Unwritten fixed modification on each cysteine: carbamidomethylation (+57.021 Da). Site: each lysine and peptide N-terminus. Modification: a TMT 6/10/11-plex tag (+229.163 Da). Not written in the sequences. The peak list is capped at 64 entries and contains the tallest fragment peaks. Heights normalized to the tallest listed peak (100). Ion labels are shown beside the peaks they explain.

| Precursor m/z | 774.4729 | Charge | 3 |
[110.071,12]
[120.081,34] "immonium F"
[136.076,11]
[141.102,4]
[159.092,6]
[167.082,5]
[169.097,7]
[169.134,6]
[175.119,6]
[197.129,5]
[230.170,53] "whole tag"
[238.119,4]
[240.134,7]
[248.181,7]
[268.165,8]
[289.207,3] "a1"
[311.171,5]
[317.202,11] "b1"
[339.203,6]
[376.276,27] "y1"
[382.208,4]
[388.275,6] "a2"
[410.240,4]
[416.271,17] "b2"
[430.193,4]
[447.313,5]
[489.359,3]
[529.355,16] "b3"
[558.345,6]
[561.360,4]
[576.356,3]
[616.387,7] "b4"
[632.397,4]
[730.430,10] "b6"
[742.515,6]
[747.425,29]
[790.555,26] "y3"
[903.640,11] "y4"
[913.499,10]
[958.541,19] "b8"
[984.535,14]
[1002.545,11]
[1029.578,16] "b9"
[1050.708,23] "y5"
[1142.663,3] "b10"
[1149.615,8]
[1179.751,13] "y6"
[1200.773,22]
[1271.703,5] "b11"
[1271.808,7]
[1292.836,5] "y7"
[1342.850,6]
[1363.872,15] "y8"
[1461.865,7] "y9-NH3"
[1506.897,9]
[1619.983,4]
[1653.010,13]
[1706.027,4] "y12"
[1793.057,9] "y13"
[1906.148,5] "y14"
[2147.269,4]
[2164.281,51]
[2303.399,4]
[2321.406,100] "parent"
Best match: SVISGGLDALEFIGKK (prob. 0.99)
Modified residues: only the fixed ones | Formula: C98[13C]12H184N21[15N]3O29 | Cleavages seen: 12 of 15 | Neutral mass: 2320.397 Da | Residues the ladder does not order: L7-D8, G14-K15

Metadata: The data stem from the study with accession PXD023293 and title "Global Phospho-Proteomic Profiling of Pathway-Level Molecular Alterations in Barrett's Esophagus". Origin (species): Homo sapiens. Conditions of this sample: material: esophageal biopsy; multiplexed: Barrett's esophagus, paired adjacent normal and non-Barrett's control biopsies. The peptides come from proteins digested with trypsin. Run on Q Exactive HF-X. Processing: isotope clusters collapsed and converted to charge 1; other peaks left as measured.